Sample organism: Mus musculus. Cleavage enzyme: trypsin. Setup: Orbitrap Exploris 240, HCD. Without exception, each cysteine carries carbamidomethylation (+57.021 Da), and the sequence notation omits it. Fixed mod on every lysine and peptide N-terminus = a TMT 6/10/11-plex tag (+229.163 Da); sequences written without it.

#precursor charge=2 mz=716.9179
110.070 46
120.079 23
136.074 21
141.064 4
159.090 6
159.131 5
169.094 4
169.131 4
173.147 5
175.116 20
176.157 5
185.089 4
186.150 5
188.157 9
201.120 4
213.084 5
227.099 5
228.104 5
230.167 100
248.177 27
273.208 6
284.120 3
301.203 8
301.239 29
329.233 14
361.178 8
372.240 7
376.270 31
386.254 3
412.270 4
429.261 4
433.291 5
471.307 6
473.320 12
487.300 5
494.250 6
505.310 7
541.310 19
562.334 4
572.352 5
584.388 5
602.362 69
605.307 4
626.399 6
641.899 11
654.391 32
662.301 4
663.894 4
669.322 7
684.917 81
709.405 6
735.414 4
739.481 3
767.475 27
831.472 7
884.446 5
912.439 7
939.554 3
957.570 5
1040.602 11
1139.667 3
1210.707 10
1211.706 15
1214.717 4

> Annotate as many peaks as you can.
y1+ 376.270, y2+ 505.310, y3+ 602.362, y6+ 957.570, b1+ 329.233, b3+ 605.307, b5+ 831.472, y2-H2O+ 487.300, y6-H2O+ 939.554, y7-CH4SO+ 1040.602, b2-CH4SO+ 412.270, b3-CH4SO+ 541.310, b4-CH4SO+ 654.391, b5-CH4SO+ 767.475, a1+ 301.239, precursor-CH4SO++ 684.917, whole tag 230.167

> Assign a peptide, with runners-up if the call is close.
VM(+15.99)ELLPEK [99%]

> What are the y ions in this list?
y1, y2, y3 and y6.

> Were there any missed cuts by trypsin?
No, none.

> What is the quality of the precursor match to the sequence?
Calculated m/z 716.9279 implies an error of -14.0 ppm.